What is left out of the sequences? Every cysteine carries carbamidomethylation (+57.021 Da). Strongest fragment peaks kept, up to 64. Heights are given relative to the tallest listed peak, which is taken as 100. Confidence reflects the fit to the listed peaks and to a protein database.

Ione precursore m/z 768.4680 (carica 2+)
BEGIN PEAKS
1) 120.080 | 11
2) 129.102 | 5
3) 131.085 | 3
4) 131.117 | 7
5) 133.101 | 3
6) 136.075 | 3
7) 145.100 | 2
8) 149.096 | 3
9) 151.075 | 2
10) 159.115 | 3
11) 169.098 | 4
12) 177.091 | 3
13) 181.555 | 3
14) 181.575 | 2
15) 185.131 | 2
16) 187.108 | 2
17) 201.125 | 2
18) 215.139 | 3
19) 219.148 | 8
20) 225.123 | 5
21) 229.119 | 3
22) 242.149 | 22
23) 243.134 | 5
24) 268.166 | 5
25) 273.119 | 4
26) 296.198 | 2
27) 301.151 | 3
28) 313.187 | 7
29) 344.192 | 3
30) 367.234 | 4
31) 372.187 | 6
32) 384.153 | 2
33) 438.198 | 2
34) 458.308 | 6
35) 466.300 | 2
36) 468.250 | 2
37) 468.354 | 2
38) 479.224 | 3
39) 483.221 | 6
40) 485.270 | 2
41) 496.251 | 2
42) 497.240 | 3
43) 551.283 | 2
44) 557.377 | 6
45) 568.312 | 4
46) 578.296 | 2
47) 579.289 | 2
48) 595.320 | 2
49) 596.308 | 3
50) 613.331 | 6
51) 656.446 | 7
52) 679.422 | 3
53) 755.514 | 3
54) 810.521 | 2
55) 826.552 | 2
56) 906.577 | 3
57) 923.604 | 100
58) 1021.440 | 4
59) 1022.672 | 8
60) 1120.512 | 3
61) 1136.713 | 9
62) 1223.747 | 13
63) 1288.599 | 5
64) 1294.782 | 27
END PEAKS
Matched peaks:
458.308: y_4
557.377: y_5
656.446: y_6
755.514: y_7
826.552: y_8
923.604: y_9
1022.672: y_10
1136.713: y_11
1223.747: y_12
1294.782: y_13
242.149: b_2
313.187: b_3
613.331: b_6
906.577: y_9-NH3
225.123: b_2-NH3
496.251: b_5-H2O
497.240: b_5-NH3
595.320: b_6-H2O
596.308: b_6-NH3
169.098: int. PA
268.166: int. VPA
273.119: int. ASN
301.151: int. SNV
367.234: int. VPAV
372.187: int. ASNV
466.300: int. PAVVV
Putative peptide: LQASNVPAVVVGRLL
Est. probability: 99%
Mods: none | Chemical formula: C69H122N20O19 | Monoisotopic mass: 1534.9195 Da | Error: +1.3 ppm | Intensity explained: 67% | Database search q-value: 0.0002 | Protein's organism: Homo sapiens | Measured neutral mass: 1534.921 Da | Order not fixed by the main ion series: L1-Q2, G12-L15

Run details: Organism of origin: Homo sapiens. enzyme=chymotrypsin. How were the spectra acquired? On Orbitrap Eclipse, using HCD.